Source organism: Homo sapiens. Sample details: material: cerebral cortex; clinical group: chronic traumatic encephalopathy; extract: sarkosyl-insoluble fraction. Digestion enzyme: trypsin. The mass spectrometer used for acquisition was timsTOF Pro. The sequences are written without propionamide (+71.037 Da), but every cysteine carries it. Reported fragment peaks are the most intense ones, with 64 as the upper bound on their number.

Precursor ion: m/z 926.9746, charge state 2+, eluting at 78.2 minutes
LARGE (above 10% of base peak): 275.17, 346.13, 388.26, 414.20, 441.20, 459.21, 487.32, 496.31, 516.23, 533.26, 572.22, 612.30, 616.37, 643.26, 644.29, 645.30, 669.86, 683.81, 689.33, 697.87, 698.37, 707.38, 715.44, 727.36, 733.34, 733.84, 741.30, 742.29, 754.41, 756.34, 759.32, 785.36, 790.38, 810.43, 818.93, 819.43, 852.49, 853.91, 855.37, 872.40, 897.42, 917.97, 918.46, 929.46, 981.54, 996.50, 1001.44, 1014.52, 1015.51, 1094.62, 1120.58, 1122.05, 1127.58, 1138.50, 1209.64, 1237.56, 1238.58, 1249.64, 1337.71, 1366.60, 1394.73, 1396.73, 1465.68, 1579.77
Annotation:
- 852.49: y7
- 346.13: b3
- 754.41: y13^2
- 616.37: y5
- 459.21: b4
- 388.26: y3
- 759.32: b7
- 698.37: y12^2 isotope
- 1394.73: y12
- 1094.62: y9
- 918.46: prec-17^2
- 697.87: y12^2
- 1209.64: y10
- 487.32: y4
- 715.44: y6
- 1366.60: b12
- 981.54: y8
- 1465.68: b13
- 683.81: b12^2
- 818.93: y14^2
- 644.29: b6
- 1138.50: b10
- 516.23: b5
- 872.40: b8
- 275.17: y2
- 1238.58: b11 isotope
- 917.97: prec-18^2
- 1237.56: b11
- 733.84: b13^2 isotope
- 742.29: b7-17
- 853.91: b15^2
- 1001.44: b9
- 441.20: b4-18
- 1337.71: y11
- 414.20: internal LGQD
- 741.30: b7-18
- 733.34: b13^2
- 855.37: b8-17
Candidates, best first:
  SEELGQDLEHVEVLQK, high, 99%
Modified residues: none; Precursor mass error: +7.1 ppm; Bond coverage: 14 of 15; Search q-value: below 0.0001; From protein: Spectrin alpha chain, non-erythrocytic 1 (SPTAN1, Q13813); Residues: 174-189; Protein's organism: Homo sapiens; Precursor neutral mass: 1851.935 Da; Cleavage: one end was not made by the enzyme; Stretches of unproven order: S1-E2